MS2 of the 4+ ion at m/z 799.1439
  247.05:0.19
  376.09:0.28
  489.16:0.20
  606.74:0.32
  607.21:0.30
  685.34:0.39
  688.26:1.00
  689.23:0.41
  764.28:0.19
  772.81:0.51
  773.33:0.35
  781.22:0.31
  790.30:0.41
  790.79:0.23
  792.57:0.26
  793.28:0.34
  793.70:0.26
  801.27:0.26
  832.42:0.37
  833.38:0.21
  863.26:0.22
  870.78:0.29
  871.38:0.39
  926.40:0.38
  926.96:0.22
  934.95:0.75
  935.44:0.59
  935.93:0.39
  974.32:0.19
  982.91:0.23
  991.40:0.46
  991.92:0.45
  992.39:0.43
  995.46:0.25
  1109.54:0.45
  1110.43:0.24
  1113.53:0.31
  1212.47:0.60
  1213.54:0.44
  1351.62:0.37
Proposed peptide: QTQFHGSEGRPTAFPVQLPENALPWDDR
Match probability: 0.90
Mods: none; Precursor mass error: +2.7 ppm; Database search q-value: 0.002; Observed mass: 3192.546 Da
Interpreted peaks:
  688.26 y5
  801.27 y6 +L
  1212.47 y10
  606.74 y10++
  832.42 y22+++
  772.81 b14++
  871.38 b16++ +PV
  935.44 b17++ +Q
  991.40 b18++ +L
  764.28 b14-H2O++ or b14-NH3++
  689.23 y5 M+1
  1213.54 y10 M+1

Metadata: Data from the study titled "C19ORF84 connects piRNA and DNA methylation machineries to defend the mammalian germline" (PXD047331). Sampled organism(s): Mus musculus. Enzymatic digestion was performed using trypsin. Measured on Orbitrap Fusion Lumos (HCD). Fragment tolerance: 0.5 m/z.